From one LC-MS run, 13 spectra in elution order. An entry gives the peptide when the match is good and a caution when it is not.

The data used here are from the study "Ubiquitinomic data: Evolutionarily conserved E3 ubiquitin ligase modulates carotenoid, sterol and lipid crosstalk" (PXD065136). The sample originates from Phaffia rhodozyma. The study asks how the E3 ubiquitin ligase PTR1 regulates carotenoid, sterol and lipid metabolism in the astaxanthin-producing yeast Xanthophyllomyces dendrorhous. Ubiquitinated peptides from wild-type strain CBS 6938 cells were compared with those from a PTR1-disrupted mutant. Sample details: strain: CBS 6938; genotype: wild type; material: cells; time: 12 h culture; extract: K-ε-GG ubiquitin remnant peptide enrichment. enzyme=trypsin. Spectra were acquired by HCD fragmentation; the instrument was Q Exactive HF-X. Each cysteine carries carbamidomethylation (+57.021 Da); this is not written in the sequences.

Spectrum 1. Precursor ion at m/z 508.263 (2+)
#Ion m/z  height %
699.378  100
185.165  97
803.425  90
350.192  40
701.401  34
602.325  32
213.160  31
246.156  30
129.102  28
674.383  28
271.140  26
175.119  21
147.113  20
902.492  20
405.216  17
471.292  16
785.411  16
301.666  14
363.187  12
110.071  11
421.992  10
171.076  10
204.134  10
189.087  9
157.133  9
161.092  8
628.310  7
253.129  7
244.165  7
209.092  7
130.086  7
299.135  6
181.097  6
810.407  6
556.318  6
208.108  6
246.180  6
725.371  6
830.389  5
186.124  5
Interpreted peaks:
  175.119 y1 +R
  602.325 y6
  301.666 y6²⁺
  699.378 y7 +P
  350.192 y7²⁺
  189.087 b2 +TS
  810.407 y8-NH3
  405.216 y8-H2O²⁺
  171.076 b2-H2O
  299.135 b3-H2O
  161.092 a2
Likeliest peptide: TSQPPSSGVR
Match probability: 90%
Other contenders: -
PTMs: none | Matched intensity: 32% | Protein match: Inositol phospholipid synthesis protein, Scs3p (A0A0F7SRJ4)

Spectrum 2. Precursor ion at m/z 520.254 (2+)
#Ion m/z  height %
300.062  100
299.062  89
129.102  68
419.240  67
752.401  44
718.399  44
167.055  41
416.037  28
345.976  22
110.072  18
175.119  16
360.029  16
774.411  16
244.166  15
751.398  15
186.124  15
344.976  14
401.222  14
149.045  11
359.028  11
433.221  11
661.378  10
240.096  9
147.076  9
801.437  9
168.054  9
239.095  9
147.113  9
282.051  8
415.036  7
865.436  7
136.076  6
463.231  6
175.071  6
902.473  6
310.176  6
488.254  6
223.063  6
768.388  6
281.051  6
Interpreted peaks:
  175.119 y1 +R
  419.240 y3 +PF
  661.378 y4 +K(gg)
  718.399 y5 +G
  865.436 y6 +M(ox)
  433.221 y6²⁺
  175.071 b2 +SS
  801.437 y6-CH4SO
  401.222 y6-CH4SO²⁺
  147.076 a2
  488.254 precursor-CH4SO²⁺
Likeliest peptide: SSM(ox)GK(gg)PFR
Match probability: 99%
Other contenders: -
PTMs: oxidation on M3 and a diglycine remnant of ubiquitin on K5 | Matched intensity: 24% | Protein match: Ribosomal protein (A0A0F7SE76)

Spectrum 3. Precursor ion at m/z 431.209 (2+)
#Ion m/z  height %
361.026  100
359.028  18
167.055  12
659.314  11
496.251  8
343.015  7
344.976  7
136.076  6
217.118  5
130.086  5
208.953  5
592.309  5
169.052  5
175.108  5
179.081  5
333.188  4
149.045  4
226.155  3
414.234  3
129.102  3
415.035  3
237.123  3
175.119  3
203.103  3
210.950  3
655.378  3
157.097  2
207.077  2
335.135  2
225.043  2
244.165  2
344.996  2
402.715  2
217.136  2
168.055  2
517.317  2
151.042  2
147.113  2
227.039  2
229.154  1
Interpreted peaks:
  175.119 y1 +R
  333.188 y3 +AS
  496.251 y4 +Y
  659.314 y5 +Y
  203.103 b2 +TT
  175.108 a2
  136.076 immonium Y
Likeliest peptide: TTYYASR
Match probability: 90%
Other contenders: -
PTMs: none | Matched intensity: 15% | Protein match: Endoplasmic reticulum protein EP58, contains filamin rod domain and KDEL motif (A0A0F7SNH3)

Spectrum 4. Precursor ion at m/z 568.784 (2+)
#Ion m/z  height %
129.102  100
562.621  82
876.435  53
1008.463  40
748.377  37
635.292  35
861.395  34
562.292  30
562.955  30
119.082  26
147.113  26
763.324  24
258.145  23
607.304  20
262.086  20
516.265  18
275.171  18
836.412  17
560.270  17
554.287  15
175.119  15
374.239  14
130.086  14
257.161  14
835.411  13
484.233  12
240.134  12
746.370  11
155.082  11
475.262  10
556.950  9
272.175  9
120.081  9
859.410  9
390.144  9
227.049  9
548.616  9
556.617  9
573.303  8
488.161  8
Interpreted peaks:
  147.113 y1 +K
  275.171 y2 +Q
  374.239 y3 +V
  746.370 y6 +EQD
  861.395 y7 +D
  1008.463 y8 +F
  763.324 b6
  129.102 y1-H2O
  130.086 y1-NH3
  257.161 y2-H2O
  258.145 y2-NH3
  560.270 precursor-NH3²⁺
  488.161 DEQD internal
  120.081 immonium F
Likeliest peptide: KFDEQDVQK
Match probability: 99%
Other contenders: -
PTMs: none | Matched intensity: 40% | Protein match: non-chaperonin molecular chaperone ATPase (A0A0F7SXV6)
Probably co-isolated: TCQLCQTAR [z=2] - y1 175.119, b2 262.086, b3 390.144, y4 475.262, y5 635.292, y6 748.377, y7 876.435

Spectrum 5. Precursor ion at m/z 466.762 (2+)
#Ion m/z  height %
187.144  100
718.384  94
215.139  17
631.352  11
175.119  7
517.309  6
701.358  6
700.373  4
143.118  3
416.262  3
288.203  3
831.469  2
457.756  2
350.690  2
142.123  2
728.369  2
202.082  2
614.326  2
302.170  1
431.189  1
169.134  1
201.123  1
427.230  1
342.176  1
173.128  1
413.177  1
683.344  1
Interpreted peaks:
  175.119 y1 +R
  288.203 y2 +I
  416.262 y3 +Q
  517.309 y4 +T
  631.352 y5 +N
  718.384 y6 +S
  831.469 y7 +L
  215.139 b2 +TL
  302.170 b3 +S
  614.326 y5-NH3
  700.373 y6-H2O
  701.358 y6-NH3
  350.690 y6-H2O²⁺
  187.144 a2
  457.756 precursor-H2O²⁺
  173.128 LS-CO internal
  201.123 LS internal
  202.082 SN internal
  431.189 SNTQ internal
Likeliest peptide: TLSNTQIR
Match probability: 99%
Other contenders: -
PTMs: none | Matched intensity: 95% | Protein match: PolyC-binding proteins alphaCP-1 and related KH domain proteins (A0A0F7SRG1)

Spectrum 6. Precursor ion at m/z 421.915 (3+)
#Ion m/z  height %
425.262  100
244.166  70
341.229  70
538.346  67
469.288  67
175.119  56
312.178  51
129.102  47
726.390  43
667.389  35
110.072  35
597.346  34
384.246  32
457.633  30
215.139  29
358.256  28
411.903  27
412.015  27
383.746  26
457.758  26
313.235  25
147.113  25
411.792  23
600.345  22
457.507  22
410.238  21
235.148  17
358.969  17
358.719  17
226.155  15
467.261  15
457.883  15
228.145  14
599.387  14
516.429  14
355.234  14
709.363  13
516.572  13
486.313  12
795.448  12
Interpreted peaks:
  175.119 y1 +R
  312.178 y2 +H
  425.262 y3 +I
  538.346 y4 +I
  667.389 y5 +E
  795.448 y6 +Q
  228.145 b2 +RA
  341.229 b3 +I
  469.288 b4 +Q
  235.148 b4²⁺
  597.346 b5 +Q
  726.390 b6 +E
  709.363 b6-NH3
  313.235 a3
  110.072 immonium H
Likeliest peptide: RAIQQEIIHR
Match probability: 99%
Other contenders: -
PTMs: none | Matched intensity: 52% | Protein match: Complex III subunit 7 (A0A0F7SV59)

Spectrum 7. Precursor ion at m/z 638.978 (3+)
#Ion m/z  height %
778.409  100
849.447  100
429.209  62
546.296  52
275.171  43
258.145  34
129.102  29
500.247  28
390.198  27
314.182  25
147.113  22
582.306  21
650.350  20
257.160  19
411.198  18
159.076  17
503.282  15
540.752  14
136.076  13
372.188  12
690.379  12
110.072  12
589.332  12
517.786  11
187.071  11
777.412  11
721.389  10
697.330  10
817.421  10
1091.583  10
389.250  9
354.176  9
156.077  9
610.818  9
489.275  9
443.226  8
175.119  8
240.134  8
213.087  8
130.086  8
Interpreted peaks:
  147.113 y1 +K
  389.250 y2 +K(gg)
  589.332 y4 +AE
  690.379 y5 +T
  777.412 y6 +S
  159.076 b2 +GT
  129.102 y1-H2O
  130.086 y1-NH3
  110.072 immonium H
Likeliest peptide: GTPVHTFDPDASTAEK(gg)K
Match probability: 90%
Other contenders: -
PTMs: a diglycine remnant of ubiquitin on K16 | Matched intensity: 15% | Protein match: Ca2-dependent lipid-binding protein CLB1/vesicle protein vp115/Granuphilin A, contains C2 domain (A0A0F7SPG2)

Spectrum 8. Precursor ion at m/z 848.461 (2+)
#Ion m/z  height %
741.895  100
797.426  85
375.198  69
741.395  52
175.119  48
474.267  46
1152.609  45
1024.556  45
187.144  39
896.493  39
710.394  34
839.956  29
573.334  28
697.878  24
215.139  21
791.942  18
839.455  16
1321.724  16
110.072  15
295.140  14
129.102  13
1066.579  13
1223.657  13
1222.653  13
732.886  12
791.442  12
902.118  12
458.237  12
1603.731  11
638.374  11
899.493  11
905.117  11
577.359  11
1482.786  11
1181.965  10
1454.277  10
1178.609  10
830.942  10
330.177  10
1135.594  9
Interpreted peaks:
  175.119 y1 +R
  375.198 y3 +AE
  474.267 y4 +V
  573.334 y5 +V
  710.394 y6 +H
  797.426 y7 +S
  896.493 y8 +V
  1024.556 y9 +Q
  1152.609 y10 +Q
  697.878 y11²⁺ +K(gg)
  741.395 y12²⁺ +S
  215.139 b2 +TL
  899.493 b7
  1222.653 b10 +SHV
  1321.724 b11 +V
  1135.594 y10-NH3
  732.886 y12-NH3²⁺
  187.144 a2
  839.455 precursor-H2O²⁺
  330.177 SK(gg) internal
  458.237 SK(gg)Q internal
  110.072 immonium H
  839.956 precursor-H2O²⁺ 13C
  1223.657 b10 13C
Likeliest peptide: TLSK(gg)QQVSHVVAER
Match probability: 99%
Other contenders: -
PTMs: a diglycine remnant of ubiquitin on K4 | Matched intensity: 73% | Protein match: Eukaryotic translation initiation factor 3 subunit G (TIF35, A0A0F7SGP7)

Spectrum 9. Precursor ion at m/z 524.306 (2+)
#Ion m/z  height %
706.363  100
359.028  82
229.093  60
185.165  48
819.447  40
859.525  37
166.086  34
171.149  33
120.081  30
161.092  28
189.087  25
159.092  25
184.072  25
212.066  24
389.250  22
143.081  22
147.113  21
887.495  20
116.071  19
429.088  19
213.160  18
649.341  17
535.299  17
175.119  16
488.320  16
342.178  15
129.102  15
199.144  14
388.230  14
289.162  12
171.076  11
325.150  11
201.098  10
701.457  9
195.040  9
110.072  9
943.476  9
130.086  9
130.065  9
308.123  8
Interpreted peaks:
  147.113 y1 +K
  701.457 y6
  859.525 y8 +GT
  189.087 b2 +ST
  129.102 y1-H2O
  130.086 y1-NH3
  171.076 b2-H2O
  161.092 a2
Likeliest peptide: STGTTNLLIK
Match probability: 90%
Other contenders: -
PTMs: none | Matched intensity: 16% | Protein match: aspartate kinase (A0A0F7SRJ3)
Probably co-isolated: NNLGNFVNR [z=2] - y1 175.119, b2 229.093, y2 289.162, b3 342.178, y3 388.230, y4 535.299, y5 649.341, y6 706.363, y7 819.447

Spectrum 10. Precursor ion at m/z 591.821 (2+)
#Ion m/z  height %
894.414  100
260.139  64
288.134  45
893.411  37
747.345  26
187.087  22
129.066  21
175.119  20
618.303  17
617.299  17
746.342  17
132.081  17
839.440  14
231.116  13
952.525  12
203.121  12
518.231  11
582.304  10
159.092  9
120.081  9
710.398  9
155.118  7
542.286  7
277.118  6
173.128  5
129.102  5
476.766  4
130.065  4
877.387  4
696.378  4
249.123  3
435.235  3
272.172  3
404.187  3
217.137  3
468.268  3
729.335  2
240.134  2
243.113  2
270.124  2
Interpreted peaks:
  175.119 y1 +R
  272.172 y2 +P
  435.235 y3 +Y
  582.304 y4 +F
  710.398 y5 +K
  839.440 y6 +E
  952.525 y7 +I
  476.766 y7²⁺
  542.286 y8²⁺ +M
  231.116 b2 +VM
  203.121 a2
  120.081 immonium F
Likeliest peptide: VMIEKFYPR
Match probability: 99%
Other contenders: -
PTMs: none | Matched intensity: 20% | Protein match: 40s ribosomal protein s17 (A0A0F7SNK2)
Probably co-isolated: TWFEVNNDR [z=2] - b2 288.134, y3 404.187, y4 518.231, y5 617.299, y6 746.342, y7 893.411

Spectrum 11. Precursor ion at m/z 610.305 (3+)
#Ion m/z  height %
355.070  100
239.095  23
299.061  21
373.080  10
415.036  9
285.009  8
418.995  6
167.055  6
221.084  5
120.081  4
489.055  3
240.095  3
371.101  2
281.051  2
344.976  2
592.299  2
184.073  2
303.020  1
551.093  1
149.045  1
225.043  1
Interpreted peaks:
  120.081 immonium F
Likeliest peptide: QAQTFNFNFKNVEK(gg)
Match probability: 40%
Other contenders: QAQTFNFNFK(gg)NVEK (20%); something else (40%)

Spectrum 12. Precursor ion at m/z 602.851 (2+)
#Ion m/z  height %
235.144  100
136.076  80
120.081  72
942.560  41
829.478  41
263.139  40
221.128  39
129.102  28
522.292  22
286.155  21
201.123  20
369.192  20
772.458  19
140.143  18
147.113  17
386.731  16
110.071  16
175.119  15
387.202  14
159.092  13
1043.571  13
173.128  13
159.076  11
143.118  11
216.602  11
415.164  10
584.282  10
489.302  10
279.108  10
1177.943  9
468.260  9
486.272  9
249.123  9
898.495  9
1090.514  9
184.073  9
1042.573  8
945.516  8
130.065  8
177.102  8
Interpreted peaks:
  147.113 y1 +K
  489.302 y5
  772.458 y8 +PSV
  386.731 y8²⁺
  942.560 y10 +LG
  263.139 b2 +YV
  829.478 b8
  129.102 y1-H2O
  235.144 a2
  159.076 GT internal
  136.076 immonium Y
Likeliest peptide: YVLGPSVLAGTK
Match probability: 90%
Other contenders: -
PTMs: none | Matched intensity: 48% | Protein match: Pre-mRNA-splicing factor SYF1 (A0A0F7SJC8)

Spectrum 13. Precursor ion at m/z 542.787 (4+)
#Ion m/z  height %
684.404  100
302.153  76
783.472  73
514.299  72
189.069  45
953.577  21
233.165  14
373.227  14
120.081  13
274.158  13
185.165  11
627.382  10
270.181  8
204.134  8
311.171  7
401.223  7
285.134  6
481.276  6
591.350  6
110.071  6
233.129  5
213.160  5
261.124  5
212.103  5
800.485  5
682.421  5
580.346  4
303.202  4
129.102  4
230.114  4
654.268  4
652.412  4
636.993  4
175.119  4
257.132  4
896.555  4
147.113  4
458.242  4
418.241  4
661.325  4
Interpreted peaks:
  175.119 y1 +R
  418.241 y4 +SGV
  661.325 y6 +QD
  233.165 a2
  110.071 immonium H
  120.081 immonium F
Likeliest peptide: FIPYLHTGLQHSLQDSGVR
Match probability: 60%
Other contenders: something else (40%)
Probably co-isolated: MGIVGLPNVGK [z=2] - y1 147.113, b2 189.069, y2 204.134, b3 302.153, y3 303.202, b4 401.223, b5 458.242, y5 514.299, y6 627.382, y7 684.404, y8 783.472, y9 896.555, y10 953.577